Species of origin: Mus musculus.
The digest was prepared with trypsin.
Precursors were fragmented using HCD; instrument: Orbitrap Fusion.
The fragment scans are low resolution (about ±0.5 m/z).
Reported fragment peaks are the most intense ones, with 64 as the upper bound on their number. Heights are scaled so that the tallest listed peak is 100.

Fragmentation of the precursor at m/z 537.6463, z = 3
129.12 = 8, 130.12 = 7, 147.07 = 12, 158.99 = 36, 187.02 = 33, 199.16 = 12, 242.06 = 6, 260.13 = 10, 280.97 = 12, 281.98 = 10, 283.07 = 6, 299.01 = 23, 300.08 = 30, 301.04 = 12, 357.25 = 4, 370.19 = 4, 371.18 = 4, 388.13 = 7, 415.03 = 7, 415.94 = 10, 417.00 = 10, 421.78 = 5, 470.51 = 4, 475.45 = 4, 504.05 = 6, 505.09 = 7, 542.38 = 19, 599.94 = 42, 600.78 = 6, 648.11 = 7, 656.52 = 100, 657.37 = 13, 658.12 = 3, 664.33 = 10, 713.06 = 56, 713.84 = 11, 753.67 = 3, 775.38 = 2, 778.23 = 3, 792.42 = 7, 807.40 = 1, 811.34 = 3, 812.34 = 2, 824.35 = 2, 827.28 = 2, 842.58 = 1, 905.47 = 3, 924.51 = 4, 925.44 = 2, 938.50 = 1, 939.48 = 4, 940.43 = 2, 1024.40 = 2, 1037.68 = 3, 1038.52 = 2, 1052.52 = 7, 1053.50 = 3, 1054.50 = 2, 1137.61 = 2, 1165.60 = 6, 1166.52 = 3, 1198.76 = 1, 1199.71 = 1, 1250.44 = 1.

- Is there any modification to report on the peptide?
  The answer is no.

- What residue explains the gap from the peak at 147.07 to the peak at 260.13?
  The spacing of 113.06 matches leucine or isoleucine (L/I), whose residue mass is 113.08.

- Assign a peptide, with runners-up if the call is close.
  DALLDQIRQGIQLK
Est. probability: 99%

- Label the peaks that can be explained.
  129.12 → y1-H2O
147.07 → y1
158.99 → a2
187.02 → b2
260.13 → y2
300.08 → b3
370.19 → y3-H2O
371.18 → y3-NH3
388.13 → y3
421.78 → y7++
542.38 → y9++
599.94 → y10++
656.52 → y11++
713.06 → y12++
925.44 → b8

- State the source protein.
  Actin nucleation-promoting factor WASL (Wasl, Q91YD9), residues 431 to 444.

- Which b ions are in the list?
  b2, b3 and b8.